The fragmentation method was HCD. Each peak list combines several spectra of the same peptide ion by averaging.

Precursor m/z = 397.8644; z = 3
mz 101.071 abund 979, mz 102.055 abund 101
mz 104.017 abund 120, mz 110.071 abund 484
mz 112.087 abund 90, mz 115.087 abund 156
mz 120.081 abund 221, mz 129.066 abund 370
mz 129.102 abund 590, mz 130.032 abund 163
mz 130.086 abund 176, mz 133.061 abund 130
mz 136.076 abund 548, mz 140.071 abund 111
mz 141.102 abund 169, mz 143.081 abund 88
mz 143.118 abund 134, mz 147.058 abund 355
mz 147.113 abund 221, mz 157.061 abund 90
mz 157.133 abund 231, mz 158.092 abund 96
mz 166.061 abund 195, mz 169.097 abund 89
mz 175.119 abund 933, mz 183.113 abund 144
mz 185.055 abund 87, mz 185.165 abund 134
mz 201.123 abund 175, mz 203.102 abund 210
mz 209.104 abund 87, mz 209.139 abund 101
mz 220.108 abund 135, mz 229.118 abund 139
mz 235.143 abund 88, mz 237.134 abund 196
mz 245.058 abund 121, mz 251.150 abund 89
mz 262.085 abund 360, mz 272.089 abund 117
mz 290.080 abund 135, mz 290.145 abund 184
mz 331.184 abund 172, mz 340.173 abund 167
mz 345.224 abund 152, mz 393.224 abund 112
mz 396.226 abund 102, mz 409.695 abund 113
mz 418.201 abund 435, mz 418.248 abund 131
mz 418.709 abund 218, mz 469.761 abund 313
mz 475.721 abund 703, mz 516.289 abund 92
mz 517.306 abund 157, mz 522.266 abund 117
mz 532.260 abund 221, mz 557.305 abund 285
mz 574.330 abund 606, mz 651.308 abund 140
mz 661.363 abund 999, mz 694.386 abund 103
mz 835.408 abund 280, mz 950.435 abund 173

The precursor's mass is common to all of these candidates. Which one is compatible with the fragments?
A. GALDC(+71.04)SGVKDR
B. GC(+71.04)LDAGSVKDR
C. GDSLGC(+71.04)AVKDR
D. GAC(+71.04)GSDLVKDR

Candidate A: GALDC(+71.04)SGVKDR.

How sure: 99%
Identified fragments:
  661.363 y6
  101.071 a2
  175.119 y1
  475.721 y8++
  574.330 y5
  129.066 b2
  262.085 internal C(+71.04)S
  557.305 y5-NH3
  835.408 y7
  532.260 y9++
  290.145 y2
  201.123 internal LD-CO
  950.435 y8
  331.184 y6++
  517.306 y4
  229.118 internal LD
  290.080 internal DC(+71.04)
  409.695 y7-NH3++
  158.092 y1-NH3
  112.087 imm R-NH3